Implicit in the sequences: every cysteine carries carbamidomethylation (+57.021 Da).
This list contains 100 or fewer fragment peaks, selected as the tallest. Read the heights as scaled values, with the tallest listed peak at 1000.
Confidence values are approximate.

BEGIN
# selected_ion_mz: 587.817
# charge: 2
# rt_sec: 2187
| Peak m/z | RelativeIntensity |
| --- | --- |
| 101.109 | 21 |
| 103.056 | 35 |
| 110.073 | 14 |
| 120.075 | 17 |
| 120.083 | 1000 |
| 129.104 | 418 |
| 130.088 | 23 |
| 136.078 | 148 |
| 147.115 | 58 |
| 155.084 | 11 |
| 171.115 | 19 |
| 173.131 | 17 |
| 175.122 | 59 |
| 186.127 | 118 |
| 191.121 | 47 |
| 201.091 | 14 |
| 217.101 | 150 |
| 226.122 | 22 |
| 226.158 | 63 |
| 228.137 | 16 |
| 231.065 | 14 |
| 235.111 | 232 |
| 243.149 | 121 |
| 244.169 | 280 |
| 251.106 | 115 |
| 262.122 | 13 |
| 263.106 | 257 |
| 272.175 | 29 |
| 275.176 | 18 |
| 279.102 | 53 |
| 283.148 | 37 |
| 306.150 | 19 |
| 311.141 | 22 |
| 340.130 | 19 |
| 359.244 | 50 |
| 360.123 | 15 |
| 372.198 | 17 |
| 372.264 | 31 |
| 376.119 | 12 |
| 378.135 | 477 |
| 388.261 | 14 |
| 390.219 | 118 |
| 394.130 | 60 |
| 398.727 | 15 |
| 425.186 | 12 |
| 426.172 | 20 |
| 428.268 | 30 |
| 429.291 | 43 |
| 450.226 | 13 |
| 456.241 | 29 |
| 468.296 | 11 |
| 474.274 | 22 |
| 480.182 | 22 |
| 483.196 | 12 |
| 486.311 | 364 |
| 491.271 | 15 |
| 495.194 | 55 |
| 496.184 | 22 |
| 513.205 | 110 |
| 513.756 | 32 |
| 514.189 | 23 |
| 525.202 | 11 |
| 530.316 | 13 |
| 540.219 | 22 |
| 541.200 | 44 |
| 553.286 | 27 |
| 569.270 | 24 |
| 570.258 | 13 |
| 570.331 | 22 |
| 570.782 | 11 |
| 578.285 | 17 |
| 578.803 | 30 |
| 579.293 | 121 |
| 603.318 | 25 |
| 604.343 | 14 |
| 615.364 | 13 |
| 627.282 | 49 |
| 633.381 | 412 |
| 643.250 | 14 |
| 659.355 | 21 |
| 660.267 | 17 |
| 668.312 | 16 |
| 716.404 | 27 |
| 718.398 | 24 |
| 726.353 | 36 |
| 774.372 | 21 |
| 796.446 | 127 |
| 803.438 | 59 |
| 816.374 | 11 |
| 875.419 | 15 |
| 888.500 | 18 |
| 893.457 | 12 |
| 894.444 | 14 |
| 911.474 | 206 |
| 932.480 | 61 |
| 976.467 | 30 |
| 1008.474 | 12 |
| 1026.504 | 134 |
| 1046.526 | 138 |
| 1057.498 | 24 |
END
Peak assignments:
101.109	a1
175.122	y1
226.122	b2-NH3
243.149	b2
359.244	y3
474.274	y4
603.318	y5
716.404	y6
803.438	y7
932.480	y8
1046.526	y9
Top candidate: KNESLEDALR (90%)
Modifications: none
Theoretical neutral mass: 1173.5990 Da
Explained intensity: 9%
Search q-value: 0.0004
Species: Brochothrix thermosphacta
Neutral mass: 1173.619 Da
Order not fixed by the main ion series: A8-L9
Further peaks fit a co-eluting peptide: FDDYFGGKPK [z=2] - y1 147.115, y2 244.169, b2 263.106, y3 372.264, b3 378.135, y4 429.291, y5 486.311, b4 541.200, y6 633.381, y7 796.446, y8 911.474, y9 1026.504

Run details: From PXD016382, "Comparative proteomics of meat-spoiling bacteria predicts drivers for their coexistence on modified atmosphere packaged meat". Experimental condition: material: bacterial cells; medium: meat simulation medium; time: exponential growth phase. Peptides were generated by digestion with trypsin. The instrument in this experiment was Q Exactive HF-X; ions were fragmented by HCD.